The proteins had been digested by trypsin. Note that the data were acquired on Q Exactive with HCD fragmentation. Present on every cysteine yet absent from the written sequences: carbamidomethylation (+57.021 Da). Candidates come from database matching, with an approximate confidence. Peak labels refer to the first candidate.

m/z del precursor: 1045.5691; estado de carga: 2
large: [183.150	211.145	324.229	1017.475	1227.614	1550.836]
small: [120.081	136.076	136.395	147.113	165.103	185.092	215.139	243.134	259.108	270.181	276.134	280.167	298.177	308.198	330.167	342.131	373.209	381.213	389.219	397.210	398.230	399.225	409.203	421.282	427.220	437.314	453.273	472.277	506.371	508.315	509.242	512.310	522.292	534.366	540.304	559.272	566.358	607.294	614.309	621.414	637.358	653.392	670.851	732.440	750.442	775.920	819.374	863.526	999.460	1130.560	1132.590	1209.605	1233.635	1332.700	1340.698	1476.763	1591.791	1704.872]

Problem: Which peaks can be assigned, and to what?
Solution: 147.113 y1; 607.294 y5; 819.374 y7; 1017.475 y9; 509.242 y9++; 1130.560 y10; 1227.614 y11; 614.309 y11++; 1340.698 y12; 670.851 y12++; 1550.836 y14; 775.920 y14++; 243.134 b2; 330.167 b3; 427.220 b4; 540.304 b5; 637.358 b6; 750.442 b7; 863.526 b8; 999.460 y9-H2O; 1209.605 y11-H2O; 522.292 b5-H2O; 215.139 a2; 399.225 a4; 512.310 a5; 183.150 internal PI-CO; 185.092 internal SP; 211.145 internal PI; 280.167 internal SPI-H2O; 298.177 internal SPI; 308.198 internal PIP; 324.229 internal IPI; 421.282 internal PIPI; 437.314 internal IPIL; 534.366 internal PIPIL

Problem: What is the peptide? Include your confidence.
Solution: IESPIPILPLPTPDTETEK
Match confidence: very high, 99%

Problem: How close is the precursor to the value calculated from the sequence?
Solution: That is an error of +2.0 ppm, since the calculated m/z is 1045.5670.

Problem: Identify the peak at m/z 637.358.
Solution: The peak at m/z 637.358 comes from b6, that is, the first 6 residues (IESPIP), charge 1+.

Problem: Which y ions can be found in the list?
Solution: y1, y5, y7, y9, y10, y11, y12 and y14.

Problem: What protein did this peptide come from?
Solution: Septin (SEPTIN5, A0A8V1A040, Gallus gallus), residues 337 to 355.